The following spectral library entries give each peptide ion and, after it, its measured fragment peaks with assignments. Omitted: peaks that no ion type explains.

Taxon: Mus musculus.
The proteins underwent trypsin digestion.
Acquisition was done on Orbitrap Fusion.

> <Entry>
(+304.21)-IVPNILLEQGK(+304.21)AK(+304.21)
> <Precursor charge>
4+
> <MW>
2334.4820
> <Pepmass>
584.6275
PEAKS
• 212.103 — 17 "int. PN"
• 305.215 — 24 "cleaved tag"
• 418.300 — 35 "b1"
• 506.346 — 30 "y4++"
• 517.369 — 69 "b2"
• 634.897 — 18 "y6++"
• 700.471 — 15 "a4"
• 728.465 — 100 "b4"
• 841.550 — 30 "b5"
//
Match probability: 99%

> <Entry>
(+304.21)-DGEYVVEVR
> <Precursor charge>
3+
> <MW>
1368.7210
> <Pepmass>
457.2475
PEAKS
• 136.076 — 100 "imm(Y)"
• 158.093 — 11 "y1-NH3"
• 171.150 — 9 "int. VV-CO"
• 175.119 — 35 "y1"
• 187.072 — 5 "int. GE"
• 199.145 — 6 "int. VV"
• 201.124 — 11 "int. VE-CO"
• 229.119 — 16 "int. VE"
• 257.162 — 18 "y2-NH3"
• 274.188 — 72 "y2"
• 305.215 — 5 "cleaved tag"
• 328.187 — 5 "int. VVE"
• 403.231 — 33 "y3"
• 420.243 — 20 "b1"
• 477.264 — 28 "b2"
• 502.300 — 70 "y4"
• 578.312 — 25 "a3"
• 601.369 — 28 "y5"
• 606.307 — 92 "b3"
• 741.375 — 18 "a4"
• 769.370 — 28 "b4"
//
Match probability: 99%

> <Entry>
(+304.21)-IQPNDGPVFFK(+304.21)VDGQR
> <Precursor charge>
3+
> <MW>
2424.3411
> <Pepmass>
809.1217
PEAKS
• 175.119 — 23 "y1"
• 305.216 — 28 "cleaved tag"
• 327.130 — 7 "int. PND"
• 360.200 — 100 "y3"
• 390.305 — 28 "a1"
• 418.300 — 55 "b1"
• 475.228 — 9 "y4"
• 518.365 — 5 "a2"
• 546.360 — 40 "b2"
• 574.297 — 9 "y5"
• 777.445 — 8 "y11++"
• 777.946 — 10 "y11++ isotope"
• 872.481 — 7 "b5"
• 929.501 — 7 "b6"
• 995.533 — 5 "y15-H2O++"
• 1006.600 — 9 "y6"
• 1153.669 — 8 "y7"
• 1300.742 — 7 "y8"
• 1553.884 — 21 "y11"
• 1880.005 — 12 "y14"
//
Match probability: 99%

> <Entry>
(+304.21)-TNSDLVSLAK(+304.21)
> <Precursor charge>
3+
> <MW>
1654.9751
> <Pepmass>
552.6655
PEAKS
• 451.321 — 38 "y1"
• 522.358 — 38 "y2"
• 635.443 — 14 "y3"
• 722.366 — 100 "b4"
• 722.474 — 19 "y4"
• 835.451 — 36 "b5"
//
Match probability: 99%

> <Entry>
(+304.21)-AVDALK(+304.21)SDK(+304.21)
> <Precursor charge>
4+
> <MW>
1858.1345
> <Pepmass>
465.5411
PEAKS
• 175.072 — 3 "int. SD-CO"
• 203.067 — 4 "int. SD"
• 215.103 — 3 "int. VD"
• 305.215 — 60 "cleaved tag"
• 348.258 — 6 "a1"
• 376.252 — 34 "b1"
• 447.326 — 3 "a2"
• 451.321 — 33 "y1"
• 475.321 — 15 "b2"
• 543.345 — 11 "y4++"
• 566.348 — 13 "y2"
• 590.348 — 100 "b3"
• 603.890 — 4 "b6++"
• 633.389 — 6 "a4"
• 635.369 — 6 "y3-H2O"
• 653.380 — 22 "y3"
• 661.385 — 53 "b4"
//
Match probability: 99%

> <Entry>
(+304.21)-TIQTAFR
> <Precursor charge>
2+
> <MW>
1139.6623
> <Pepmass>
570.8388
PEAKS
• 120.081 — 35 "imm(F)"
• 158.093 — 24 "y1-NH3"
• 175.120 — 100 "y1"
• 305.162 — 40 "y2-NH3"
• 322.189 — 16 "y2"
• 376.199 — 13 "y3-NH3"
• 393.226 — 15 "y3"
• 406.264 — 42 "b1"
• 494.274 — 14 "y4"
• 519.348 — 45 "b2"
• 605.307 — 12 "y5-NH3"
• 622.333 — 13 "y5"
• 647.406 — 34 "b3"
• 730.445 — 14 "b4-H2O"
• 735.417 — 14 "y6"
• 748.455 — 24 "b4"
• 801.481 — 11 "b5-H2O"
• 819.493 — 22 "b5"
//
Match probability: 99%